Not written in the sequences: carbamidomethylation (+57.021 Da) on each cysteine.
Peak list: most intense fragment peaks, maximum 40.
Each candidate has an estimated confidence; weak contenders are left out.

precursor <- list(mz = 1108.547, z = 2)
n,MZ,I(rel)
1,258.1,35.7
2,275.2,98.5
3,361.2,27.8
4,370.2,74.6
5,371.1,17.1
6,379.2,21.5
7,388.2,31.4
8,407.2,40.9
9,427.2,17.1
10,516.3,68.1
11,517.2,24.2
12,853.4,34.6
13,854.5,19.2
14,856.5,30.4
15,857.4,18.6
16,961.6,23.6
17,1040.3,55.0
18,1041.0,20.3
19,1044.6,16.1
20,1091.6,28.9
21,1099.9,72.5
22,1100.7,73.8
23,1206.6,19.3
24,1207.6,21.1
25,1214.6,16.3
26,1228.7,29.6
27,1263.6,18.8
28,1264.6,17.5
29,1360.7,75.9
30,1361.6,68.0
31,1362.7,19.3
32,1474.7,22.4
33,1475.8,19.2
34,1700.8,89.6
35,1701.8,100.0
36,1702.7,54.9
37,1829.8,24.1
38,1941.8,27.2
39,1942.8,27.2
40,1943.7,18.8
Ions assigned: 427.2: y3, 853.4: y7, 1206.6: y12, 1263.6: y13, 1360.7: y14, 1474.7: y15, 1700.8: y17, 1941.8: y19, 1040.3: y20^2, 275.2: b2, 388.2: b3, 516.3: b4, 856.5: b7, 1091.6: y11-H2O, 370.2: b3-H2O, 1099.9: precursor-H2O^2, 371.1: b3-H2O isotope, 517.2: b4 isotope, 854.5: y7 isotope, 857.4: b7 isotope, 1264.6: y13 isotope, 1361.6: y14 isotope, 1475.8: y15 isotope, 1701.8: y17 isotope, 1942.8: y19 isotope
Candidates, best first: {"HHLQPENPGPGGAAPSLEQNR(+10)": 0.99}
Elemental formula: C87[13C]6H144N28[15N]4O31 | Theoretical neutral mass: 2215.0758 Da | Explained intensity: 71% | Bonds covered: 10 of 20 | Protein match: Ribosomal RNA processing protein 1 homolog B (RRP1B, Q14684) | Protein's organism: Homo sapiens | Residues whose order the peaks leave open: P5-E6, P10-A14, P15-E18, Q19-R21

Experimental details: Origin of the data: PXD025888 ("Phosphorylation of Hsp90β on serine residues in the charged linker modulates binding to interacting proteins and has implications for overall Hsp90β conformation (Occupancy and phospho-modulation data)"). Taxonomy: Homo sapiens. MS/MS acquired on Orbitrap Fusion. Fragments were measured at unit resolution, so match them within 0.5 m/z.